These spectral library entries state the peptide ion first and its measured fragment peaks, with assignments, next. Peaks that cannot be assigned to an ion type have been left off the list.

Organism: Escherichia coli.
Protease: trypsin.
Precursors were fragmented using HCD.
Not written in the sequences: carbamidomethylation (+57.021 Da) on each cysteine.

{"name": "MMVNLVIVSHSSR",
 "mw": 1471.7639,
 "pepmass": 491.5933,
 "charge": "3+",
 "mz_array": [175.119, 235.093, 263.087, 287.140, 327.203, 336.674, 349.179, 393.217, 426.269, 440.286, 442.745, 486.244, 499.293, 556.309, 573.276, 605.843, 662.361, 672.345, 785.429, 884.497, 997.566, 1111.624],
 "intensity_array": [24, 51, 26, 7, 43, 8, 10, 12, 9, 6, 19, 21, 8, 15, 48, 8, 20, 65, 100, 45, 15, 10],
 "annotation": ["y1", "a2", "b2", "y5^2", "int VNL", "y6^2", "y3", "y7^2", "int VNLV", "int NLVI", "y8^2", "y4", "y9^2", "y10^2", "y5", "y11^2", "y12-H2O^2", "y6", "y7", "y8", "y9", "y10"]}
Confidence in the match: 0.99